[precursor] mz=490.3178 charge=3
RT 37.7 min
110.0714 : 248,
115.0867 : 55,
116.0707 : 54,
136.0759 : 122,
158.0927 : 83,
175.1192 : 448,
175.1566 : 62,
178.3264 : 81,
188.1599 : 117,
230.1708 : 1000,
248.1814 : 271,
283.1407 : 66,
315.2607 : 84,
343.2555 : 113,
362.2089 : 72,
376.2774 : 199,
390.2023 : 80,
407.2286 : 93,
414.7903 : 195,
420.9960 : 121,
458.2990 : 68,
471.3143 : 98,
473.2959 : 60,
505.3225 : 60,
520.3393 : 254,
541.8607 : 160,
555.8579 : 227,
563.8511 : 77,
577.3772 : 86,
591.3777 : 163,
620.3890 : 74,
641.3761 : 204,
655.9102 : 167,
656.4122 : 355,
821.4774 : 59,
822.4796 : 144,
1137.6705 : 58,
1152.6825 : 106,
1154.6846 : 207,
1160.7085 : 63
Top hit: [+229.1629]-LQK[+229.1629]PNAAIR, probability 99%
Theoretical neutral mass: 1467.9291 Da
Intensity explained: 48%
Cleavages seen: 7 of 8
Measured neutral mass: 1467.932 Da
Residues the ladder does not order: P4-N5
Marked peaks: 158.0927: y1-NH3; 175.1192: y1; 230.1708: whole tag; 283.1407: int. PNA; 315.2607: a1; 343.2555: b1; 414.7903: b3²⁺; 471.3143: b2; 520.3393: b5²⁺; 555.8579: b6²⁺; 563.8511: y8²⁺; 591.3777: b7²⁺; 641.3761: y6

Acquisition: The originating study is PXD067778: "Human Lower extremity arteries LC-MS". Sample origin: Homo sapiens. Recorded for this sample: material: lower extremity artery. Protease used: trypsin. Instrument and fragmentation method: TripleTOF 5600, HCD.